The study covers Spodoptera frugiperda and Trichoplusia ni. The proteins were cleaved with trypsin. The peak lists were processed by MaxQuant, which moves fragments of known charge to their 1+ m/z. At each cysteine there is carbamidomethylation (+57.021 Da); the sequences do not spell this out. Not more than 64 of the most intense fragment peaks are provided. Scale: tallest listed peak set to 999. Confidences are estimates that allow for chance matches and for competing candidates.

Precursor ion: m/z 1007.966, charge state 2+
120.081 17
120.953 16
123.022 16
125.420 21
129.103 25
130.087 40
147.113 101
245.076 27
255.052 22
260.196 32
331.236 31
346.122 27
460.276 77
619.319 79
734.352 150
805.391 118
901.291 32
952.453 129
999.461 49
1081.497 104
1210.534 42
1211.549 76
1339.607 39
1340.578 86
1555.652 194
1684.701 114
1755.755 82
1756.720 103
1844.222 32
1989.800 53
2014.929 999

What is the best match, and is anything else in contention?
1) RFSIDDAFEEETDEAIK - high, 99%

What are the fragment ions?
* 147.11 = y1
* 260.20 = y2
* 331.24 = y3
* 460.28 = y4
* 619.32 = b5
* 734.35 = b6
* 805.39 = b7
* 952.45 = b8
* 1081.50 = b9
* 1210.53 = b10
* 1555.65 = b13
* 1684.70 = b14
* 1755.76 = b15
* 129.10 = y1-18
* 130.09 = y1-17
* 999.46 = parent-17(2+)
* 2014.93 = parent
* 245.08 = internal-DE
* 346.12 = internal-ETD
* 120.08 = Imm-F

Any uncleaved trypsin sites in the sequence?
1 in total, after R1.